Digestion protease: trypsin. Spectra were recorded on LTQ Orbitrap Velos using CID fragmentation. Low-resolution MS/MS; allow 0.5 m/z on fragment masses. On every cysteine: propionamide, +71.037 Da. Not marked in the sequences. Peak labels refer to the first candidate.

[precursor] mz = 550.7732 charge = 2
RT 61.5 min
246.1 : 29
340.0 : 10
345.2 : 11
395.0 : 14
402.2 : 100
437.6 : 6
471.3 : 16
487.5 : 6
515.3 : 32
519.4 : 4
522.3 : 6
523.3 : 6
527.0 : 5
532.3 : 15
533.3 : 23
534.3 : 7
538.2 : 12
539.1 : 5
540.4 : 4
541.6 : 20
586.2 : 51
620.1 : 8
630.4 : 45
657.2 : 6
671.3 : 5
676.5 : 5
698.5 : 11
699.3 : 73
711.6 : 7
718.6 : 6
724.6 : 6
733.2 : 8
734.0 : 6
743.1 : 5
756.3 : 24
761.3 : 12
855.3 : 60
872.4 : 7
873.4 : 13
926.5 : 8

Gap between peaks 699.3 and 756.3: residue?
Observed 57.0, residue mass 57.0, matched to glycine (G).

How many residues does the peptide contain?
10 residues long.

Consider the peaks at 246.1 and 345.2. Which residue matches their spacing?
The peaks are 99.1 apart, matching valine (V) with residue mass 99.1.

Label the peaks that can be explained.
y2 +AR 246.1; y3 +V 345.2; y4 +G 402.2; y5 +L 515.3; y6 +D 630.4; y7 +M 761.3; y8^2 +I 437.6; b3 +[-17.0265]-QDI 340.0; b4 +M 471.3; b5 +D 586.2; b6 +L 699.3; b7 +G 756.3; b8 +V 855.3; b9 +A 926.5; a6 671.3; precursor-H2O^2 541.6

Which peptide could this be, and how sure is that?
[-17.0265]-QDIMDLGVAR
Estimated confidence: very strong, 99%